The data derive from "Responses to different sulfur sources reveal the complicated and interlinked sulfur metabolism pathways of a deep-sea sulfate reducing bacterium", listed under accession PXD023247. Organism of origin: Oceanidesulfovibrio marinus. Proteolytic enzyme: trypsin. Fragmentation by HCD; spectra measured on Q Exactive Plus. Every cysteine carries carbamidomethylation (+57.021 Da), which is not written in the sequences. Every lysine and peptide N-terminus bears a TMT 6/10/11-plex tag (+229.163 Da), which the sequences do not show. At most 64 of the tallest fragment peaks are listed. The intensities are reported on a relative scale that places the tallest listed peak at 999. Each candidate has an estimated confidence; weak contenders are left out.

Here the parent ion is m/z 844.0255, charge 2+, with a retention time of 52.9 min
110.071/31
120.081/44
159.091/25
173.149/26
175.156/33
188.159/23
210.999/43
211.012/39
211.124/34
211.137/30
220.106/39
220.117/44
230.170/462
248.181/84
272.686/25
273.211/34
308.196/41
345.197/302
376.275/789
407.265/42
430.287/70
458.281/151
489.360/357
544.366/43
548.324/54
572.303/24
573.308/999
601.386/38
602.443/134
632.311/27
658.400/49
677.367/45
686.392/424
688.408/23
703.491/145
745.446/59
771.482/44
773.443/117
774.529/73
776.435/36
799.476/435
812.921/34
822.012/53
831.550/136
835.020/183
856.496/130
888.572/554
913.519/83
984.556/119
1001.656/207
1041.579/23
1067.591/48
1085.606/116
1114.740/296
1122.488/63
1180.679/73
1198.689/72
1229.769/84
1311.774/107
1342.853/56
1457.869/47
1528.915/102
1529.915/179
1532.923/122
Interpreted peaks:
376.28,y1
489.36,y2
602.44,y3
703.49,y4
774.53,y5
831.55,y6
888.57,y7
1001.66,y8
1114.74,y9
1229.77,y10
1342.85,y11
345.20,b1
458.28,b2
573.31,b3
686.39,b4
799.48,b5
856.50,b6
913.52,b7
984.56,b8
1085.61,b9
1198.69,b10
1311.77,b11
1067.59,b9-H2O
1180.68,b10-H2O
430.29,a2
658.40,a4
771.48,a5
835.02,prec-H2O²⁺
230.17,intact tag
Plausible peptides:
#1 DLDLLGGATIIK | 0.99
Mods: only the fixed ones; Chemical formula: C71[13C]8H137N15[15N]2O22; Theoretical neutral mass: 1686.0333 Da; Precursor error: +1.9 ppm; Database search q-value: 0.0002